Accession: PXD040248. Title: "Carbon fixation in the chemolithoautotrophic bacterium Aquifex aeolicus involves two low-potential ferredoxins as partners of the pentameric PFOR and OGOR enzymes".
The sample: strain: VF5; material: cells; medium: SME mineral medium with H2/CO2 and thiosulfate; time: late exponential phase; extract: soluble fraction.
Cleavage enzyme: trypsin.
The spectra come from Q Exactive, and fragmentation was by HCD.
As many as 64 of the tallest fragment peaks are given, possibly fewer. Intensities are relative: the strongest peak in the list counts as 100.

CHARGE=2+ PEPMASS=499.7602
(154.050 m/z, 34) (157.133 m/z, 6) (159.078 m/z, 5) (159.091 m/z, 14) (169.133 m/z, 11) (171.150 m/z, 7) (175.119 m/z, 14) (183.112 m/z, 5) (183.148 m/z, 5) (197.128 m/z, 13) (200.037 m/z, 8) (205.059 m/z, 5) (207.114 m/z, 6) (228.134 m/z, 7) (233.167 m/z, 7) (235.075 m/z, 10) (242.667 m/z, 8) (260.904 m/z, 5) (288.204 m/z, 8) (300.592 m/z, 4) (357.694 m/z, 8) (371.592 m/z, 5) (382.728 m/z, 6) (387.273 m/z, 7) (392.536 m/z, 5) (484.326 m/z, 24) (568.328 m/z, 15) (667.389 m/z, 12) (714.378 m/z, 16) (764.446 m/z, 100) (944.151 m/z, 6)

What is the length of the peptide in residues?
8 residues long.

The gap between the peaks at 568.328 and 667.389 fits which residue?
The difference is 99.061, which corresponds to valine (V), residue mass 99.068.

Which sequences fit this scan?
1) SM(ox)PVVFFR (prob. 99%)

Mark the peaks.
m/z 175.119: y1
m/z 568.328: y4
m/z 667.389: y5
m/z 764.446: y6
m/z 382.728: y6^2
m/z 235.075: b2
m/z 169.133: int. PV-28
m/z 197.128: int. PV

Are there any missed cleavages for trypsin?
Zero missed sites.

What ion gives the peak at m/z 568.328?
The peak at m/z 568.328 is the ion y4, which here means the last 4 residues (VFFR), charge 1+.